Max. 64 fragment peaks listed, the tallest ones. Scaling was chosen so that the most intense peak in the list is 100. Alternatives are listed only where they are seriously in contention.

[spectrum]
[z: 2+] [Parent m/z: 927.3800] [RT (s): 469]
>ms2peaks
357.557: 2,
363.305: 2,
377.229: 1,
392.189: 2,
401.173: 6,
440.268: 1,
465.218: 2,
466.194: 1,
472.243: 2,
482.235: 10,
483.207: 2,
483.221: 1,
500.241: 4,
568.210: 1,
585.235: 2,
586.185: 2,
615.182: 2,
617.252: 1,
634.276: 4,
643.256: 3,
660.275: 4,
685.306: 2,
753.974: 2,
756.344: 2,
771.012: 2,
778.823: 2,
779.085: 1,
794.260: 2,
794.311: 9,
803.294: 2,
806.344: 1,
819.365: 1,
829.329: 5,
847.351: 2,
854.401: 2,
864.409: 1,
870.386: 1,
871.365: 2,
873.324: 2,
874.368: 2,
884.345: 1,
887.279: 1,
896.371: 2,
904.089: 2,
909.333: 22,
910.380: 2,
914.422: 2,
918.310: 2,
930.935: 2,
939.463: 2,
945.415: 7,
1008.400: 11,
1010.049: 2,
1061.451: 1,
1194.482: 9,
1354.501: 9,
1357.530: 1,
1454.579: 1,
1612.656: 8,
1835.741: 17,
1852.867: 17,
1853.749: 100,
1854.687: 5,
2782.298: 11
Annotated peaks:
mz,ion
401.173,b4
482.235,b5-H2O
483.221,b5-NH3
500.241,b5
617.252,y6-NH3
634.276,y6
643.256,b6-NH3
660.275,b6
794.311,y7
806.344,y14++
829.329,b7-NH3
909.333,y8
945.415,b8
1008.400,y9
1194.482,y10
1354.501,y11
1853.749,precursor
What it could be: {"(+57.02)-GQGTVC(+57.02)WVDC(+57.02)GDAESR": "60%", "other": "40%"}
Measured neutral mass: 1852.745 Da

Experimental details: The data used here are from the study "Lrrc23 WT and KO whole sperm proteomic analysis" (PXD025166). Sample source (organism): Mus musculus. The sample: material: sperm; genotype: wild type; extract: urea lysate, trypsin digest. Proteolysis: trypsin. Spectrometer: timsTOF Pro.